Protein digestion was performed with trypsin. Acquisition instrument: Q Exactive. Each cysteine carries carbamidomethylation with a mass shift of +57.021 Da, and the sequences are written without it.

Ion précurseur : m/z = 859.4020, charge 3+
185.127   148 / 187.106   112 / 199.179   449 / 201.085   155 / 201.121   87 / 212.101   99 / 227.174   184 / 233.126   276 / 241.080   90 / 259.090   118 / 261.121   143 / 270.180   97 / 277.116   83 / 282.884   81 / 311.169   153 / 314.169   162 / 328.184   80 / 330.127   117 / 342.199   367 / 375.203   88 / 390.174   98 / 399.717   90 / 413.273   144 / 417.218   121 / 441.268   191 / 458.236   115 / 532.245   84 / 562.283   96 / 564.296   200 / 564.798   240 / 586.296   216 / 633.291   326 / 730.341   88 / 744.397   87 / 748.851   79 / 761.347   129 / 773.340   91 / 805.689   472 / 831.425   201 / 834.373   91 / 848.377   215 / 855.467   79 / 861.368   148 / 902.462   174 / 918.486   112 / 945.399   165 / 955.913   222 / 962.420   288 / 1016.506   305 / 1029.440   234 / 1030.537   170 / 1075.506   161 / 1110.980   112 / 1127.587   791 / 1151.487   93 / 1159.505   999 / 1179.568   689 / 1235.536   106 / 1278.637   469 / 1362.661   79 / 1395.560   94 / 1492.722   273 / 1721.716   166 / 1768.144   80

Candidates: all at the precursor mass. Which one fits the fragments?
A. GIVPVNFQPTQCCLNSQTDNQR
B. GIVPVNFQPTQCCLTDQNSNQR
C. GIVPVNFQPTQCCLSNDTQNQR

Best fit: A

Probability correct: 0.99
Fragment annotation: 270.18 = b3 | 417.22 = y3 | 532.25 = y4 | 633.29 = y5 | 761.35 = y6 | 848.38 = y7 | 855.47 = b8 | 861.37 = y14^2 | 945.40 = y8-NH3 | 962.42 = y8 | 1075.51 = y9 | 1235.54 = y10 | 1395.56 = y11 | 1721.72 = y14